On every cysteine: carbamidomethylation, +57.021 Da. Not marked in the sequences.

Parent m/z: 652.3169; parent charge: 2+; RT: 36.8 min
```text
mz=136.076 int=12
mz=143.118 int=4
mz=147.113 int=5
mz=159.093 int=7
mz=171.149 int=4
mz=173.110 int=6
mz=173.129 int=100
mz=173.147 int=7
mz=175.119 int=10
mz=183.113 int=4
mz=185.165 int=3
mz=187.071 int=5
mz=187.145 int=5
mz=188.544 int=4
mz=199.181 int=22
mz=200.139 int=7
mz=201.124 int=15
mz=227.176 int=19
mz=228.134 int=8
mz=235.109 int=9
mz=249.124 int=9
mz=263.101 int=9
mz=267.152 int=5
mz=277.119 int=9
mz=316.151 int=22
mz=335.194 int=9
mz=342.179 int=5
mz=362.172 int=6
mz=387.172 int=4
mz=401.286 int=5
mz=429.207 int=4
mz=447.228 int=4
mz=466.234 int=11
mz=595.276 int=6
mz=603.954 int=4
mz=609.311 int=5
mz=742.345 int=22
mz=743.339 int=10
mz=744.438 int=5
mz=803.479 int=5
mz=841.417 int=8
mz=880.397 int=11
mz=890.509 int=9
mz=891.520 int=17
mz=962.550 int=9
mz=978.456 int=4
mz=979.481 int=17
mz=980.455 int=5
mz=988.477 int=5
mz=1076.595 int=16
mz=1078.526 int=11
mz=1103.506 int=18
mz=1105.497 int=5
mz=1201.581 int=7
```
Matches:
  SIDFVFEMTSK [99%]
PTMs: none | Molecular formula: C59H90N12O19S | Share of listed intensity explained: 48% | Bonds covered: 8 of 10 | Neutral mass: 1302.619 Da | Order not fixed by the main ion series: S1-I2, T9-S10
Peaks accounted for:
ion	m/z
y1	147.11
y3	335.19
y4	466.23
y5	595.28
y6	742.35
y7	841.42
y8	988.48
y9	1103.51
b2	201.12
b3	316.15
b2-H2O	183.11
a2	173.13
int DF-CO	235.11
int FE-CO	249.12
int DF	263.10
int FE	277.12
int DFV	362.17

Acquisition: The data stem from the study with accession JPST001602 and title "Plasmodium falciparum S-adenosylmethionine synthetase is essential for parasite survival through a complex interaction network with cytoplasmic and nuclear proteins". The study characterises S-adenosylmethionine synthetase (PfSAMS) of Plasmodium falciparum with a conditional knockdown and proximity-dependent biotin identification (BioID). Parasite lines expressing PfSAMS fused to GFP-BirA were biotin-labelled, and biotinylated proteins from schizonts or gametocytes were enriched on streptavidin and compared with controls to define the PfSAMS interaction network. Experimental condition: organism: Plasmodium falciparum; strain: NF54; extract: streptavidin pull-down of biotinylated proteins; method: nanoLC-MS/MS Orbitrap Exploris 480 DDA positive mode. The sample was digested using trypsin. Note that fragmentation was by HCD.